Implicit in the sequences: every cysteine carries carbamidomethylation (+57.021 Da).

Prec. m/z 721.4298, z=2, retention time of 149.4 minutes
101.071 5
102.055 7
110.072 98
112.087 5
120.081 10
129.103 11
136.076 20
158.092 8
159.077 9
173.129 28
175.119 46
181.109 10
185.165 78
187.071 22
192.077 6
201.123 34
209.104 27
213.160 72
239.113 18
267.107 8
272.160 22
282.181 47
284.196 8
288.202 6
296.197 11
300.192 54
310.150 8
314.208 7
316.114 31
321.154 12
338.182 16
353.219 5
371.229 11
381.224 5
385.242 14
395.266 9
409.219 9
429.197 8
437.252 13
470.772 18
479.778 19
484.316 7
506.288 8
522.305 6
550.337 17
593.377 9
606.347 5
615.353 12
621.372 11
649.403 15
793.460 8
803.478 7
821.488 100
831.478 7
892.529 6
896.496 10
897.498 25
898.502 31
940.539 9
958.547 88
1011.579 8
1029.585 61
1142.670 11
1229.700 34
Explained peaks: y1 +R at 175.119, y2 +Y at 338.182, y3 +V at 437.252, y4 +L at 550.337, y5 +V at 649.403, y7 +TA at 821.488, y8 +H at 958.547, y8++ at 479.778, y9 +A at 1029.585, y10 +L at 1142.670, y11 +S at 1229.700, y11++ at 615.353, b2 +VL at 213.160, b3 +S at 300.192, b5 +LA at 484.316, b6 +H at 621.372, b8 +TA at 793.460, b9 +V at 892.529, y1-NH3 at 158.092, y2-NH3 at 321.154, y7-H2O at 803.478, y8-H2O at 940.539, y8-H2O++ at 470.772, y9-H2O at 1011.579, y9-H2O++ at 506.288, y11-H2O++ at 606.347, b3-H2O at 282.181, b4-H2O at 395.266, a2 at 185.165, a6 at 593.377, int. LS-CO at 173.129, int. AH-CO at 181.109, int. LS at 201.123, int. AH at 209.104, int. HT at 239.113, int. SLA at 272.160, int. AVL at 284.196, int. LSL-H2O at 296.197, int. AHT at 310.150, int. LSL at 314.208, int. LSLA at 385.242, int. SLAH at 409.219, immonium H at 110.072, immonium R-NH3 at 112.087, immonium Y at 136.076
Assignment: VLSLAHTAVLVYR
Certainty: near certain, 99%
Modifications: none
Monoisotopic mass: 1440.8453 Da
Precursor mass error: -0.2 ppm
Matched intensity: 83%
Bond coverage: 10 of 12
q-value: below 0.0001
Protein match: Universal stress family protein (L490_4080, A0ABR4RLK6)
Residues: 136-148
Species: Bordetella bronchiseptica

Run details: Source species: Bordetella bronchiseptica. Recorded for this sample: material: cells; medium: Stainer-Scholte medium. The protease used was trypsin. Analysis was carried out on Q Exactive.